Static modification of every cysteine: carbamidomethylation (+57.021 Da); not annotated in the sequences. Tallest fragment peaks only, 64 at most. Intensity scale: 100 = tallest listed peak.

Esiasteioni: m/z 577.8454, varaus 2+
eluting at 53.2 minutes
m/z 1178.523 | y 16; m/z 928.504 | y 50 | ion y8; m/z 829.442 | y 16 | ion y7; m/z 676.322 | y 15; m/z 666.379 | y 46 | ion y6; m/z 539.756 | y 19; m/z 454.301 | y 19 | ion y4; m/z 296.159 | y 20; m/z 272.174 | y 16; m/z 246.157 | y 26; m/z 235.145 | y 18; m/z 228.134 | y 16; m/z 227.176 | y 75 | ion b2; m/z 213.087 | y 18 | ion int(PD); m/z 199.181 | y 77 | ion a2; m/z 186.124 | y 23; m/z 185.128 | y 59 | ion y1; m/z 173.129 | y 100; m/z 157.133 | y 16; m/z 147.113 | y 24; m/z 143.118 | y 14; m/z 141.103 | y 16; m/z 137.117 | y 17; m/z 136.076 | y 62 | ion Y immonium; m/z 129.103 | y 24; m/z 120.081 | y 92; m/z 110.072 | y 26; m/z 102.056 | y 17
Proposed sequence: LIVYPDLGVR[+10.0083]
ID confidence: 99%
Share of listed intensity explained: 45%; Measured neutral mass: 1153.676 Da

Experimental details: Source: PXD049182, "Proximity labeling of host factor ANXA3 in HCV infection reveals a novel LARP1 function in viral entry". SILAC-labeled Huh7.5 cells, biotin labeling, streptavidin pull-down of mixed light/heavy lysates, SDS-PAGE and in-gel trypsin digestion; nanoAcquity C18 60 min gradient, Q Exactive DDA top15 HCD. Recorded for this sample: organism: Homo sapiens; hepatitis C virus; strain: Huh7.5; material: cell lysate streptavidin pull-down; extract: biotinylated proteins, streptavidin enrichment, in-gel trypsin digest. Cleavage enzyme: trypsin. Instrument: Q Exactive; fragmentation: HCD.